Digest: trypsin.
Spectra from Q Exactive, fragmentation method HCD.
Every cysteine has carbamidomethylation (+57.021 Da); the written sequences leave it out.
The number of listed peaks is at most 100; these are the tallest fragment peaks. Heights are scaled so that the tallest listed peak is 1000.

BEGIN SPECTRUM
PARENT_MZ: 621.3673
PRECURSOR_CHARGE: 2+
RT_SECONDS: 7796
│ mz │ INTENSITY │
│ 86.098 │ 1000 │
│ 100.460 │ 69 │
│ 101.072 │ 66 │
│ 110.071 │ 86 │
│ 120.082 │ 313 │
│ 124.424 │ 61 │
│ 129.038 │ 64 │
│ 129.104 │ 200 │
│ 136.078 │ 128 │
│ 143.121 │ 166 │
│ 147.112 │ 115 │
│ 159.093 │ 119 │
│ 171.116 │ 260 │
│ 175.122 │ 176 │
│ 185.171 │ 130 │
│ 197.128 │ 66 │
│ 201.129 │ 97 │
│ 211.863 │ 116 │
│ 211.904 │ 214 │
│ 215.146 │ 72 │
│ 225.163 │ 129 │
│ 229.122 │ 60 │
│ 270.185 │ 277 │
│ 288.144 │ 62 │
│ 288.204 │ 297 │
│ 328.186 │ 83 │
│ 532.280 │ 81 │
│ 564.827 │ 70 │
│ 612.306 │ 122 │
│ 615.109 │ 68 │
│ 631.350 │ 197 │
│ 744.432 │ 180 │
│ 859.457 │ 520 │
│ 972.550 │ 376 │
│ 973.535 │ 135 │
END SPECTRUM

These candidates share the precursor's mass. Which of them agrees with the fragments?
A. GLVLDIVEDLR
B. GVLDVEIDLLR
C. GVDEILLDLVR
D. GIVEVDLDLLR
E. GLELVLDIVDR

GLVLDIVEDLR, candidate A. A count of matched b and y ions gives 9 for A, 4 for B, 1 for C, 6 for D and 2 for E.

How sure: 0.99
Peaks accounted for: 86.098 immonium L/I, 859.457 y7, 972.550 y8, 288.204 y2, 270.185 b3, 171.116 b2, 631.350 y5, 744.432 y6, 175.122 y1, 143.121 a2, 532.280 y4, 229.122 internal LD